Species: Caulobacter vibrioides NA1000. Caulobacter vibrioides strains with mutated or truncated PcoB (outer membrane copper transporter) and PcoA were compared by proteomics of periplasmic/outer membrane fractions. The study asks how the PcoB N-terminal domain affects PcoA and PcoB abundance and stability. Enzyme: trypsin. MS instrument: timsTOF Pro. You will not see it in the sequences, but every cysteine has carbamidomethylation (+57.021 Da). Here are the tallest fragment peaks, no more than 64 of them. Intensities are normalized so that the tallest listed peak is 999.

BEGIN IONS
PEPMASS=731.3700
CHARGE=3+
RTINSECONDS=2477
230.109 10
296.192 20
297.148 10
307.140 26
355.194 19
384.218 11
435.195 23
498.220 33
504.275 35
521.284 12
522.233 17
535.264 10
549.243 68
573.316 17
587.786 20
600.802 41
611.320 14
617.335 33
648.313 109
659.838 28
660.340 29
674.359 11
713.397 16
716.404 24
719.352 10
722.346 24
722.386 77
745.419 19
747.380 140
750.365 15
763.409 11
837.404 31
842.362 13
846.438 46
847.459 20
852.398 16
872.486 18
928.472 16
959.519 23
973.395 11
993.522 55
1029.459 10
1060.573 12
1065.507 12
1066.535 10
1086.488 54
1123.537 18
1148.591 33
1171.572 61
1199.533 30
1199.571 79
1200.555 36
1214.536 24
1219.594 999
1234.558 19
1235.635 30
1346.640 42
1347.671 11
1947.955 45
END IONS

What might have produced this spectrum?
1. LMTARPDEDGLFVVVNGACK, 99%

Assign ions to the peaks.
y2 = 307.140, y4 = 435.195, y5 = 549.243, b5 = 573.316, y6 = 648.313, y7 = 747.380, y8 = 846.438, y9 = 993.522, b9 = 1029.459, b10 = 1086.488, a11 = 1171.572, b11 = 1199.571, b12 = 1346.640, y18 = 1947.955

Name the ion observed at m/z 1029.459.
m/z 1029.459 is labelled b9, which refers to the first 9 residues (LMTARPDED), charge 1+.

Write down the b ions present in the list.
b5, b9, b10, b11 and b12.

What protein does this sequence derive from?
aminomethyltransferase (gcvT, A0A0H3CD57), residues 108 to 127.

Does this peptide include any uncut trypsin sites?
No site was missed.